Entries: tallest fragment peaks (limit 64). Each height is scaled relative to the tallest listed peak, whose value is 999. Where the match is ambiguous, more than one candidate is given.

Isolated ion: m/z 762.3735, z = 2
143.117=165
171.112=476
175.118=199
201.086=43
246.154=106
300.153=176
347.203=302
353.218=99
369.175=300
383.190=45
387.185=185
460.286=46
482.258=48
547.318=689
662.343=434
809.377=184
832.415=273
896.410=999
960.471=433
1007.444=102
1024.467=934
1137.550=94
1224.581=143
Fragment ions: a2 at 143.117; b2 at 171.112; y1 at 175.118; int(AE) at 201.086; y2 at 246.154; b3 at 300.153; y3 at 347.203; b4-18 at 369.175; b4 at 387.185; y4 at 460.286; b5-18 at 482.258; y5 at 547.318; y6 at 662.343; y7 at 809.377; y8-64 at 832.415; y8 at 896.410; y9-64 at 960.471; y9-17 at 1007.444; y9 at 1024.467; y10 at 1137.550; y11 at 1224.581
Likeliest peptide: VAESIQSM(ox)N(deam)SITAR
Assignment confidence: 99%
Elemental formula: C61H106N18O25S
Calculated monoisotopic mass: 1522.7297 Da
Precursor error: +1.8 ppm
Bond coverage: 12 of 13
Observed mass: 1522.732 Da

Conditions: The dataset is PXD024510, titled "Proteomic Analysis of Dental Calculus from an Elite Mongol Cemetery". Sample conditions: organism: Homo sapiens; material: dental calculus (archaeological); extract: SP3 protein extraction, trypsin digest. The proteins had been digested by trypsin. The instrument used was Q Exactive.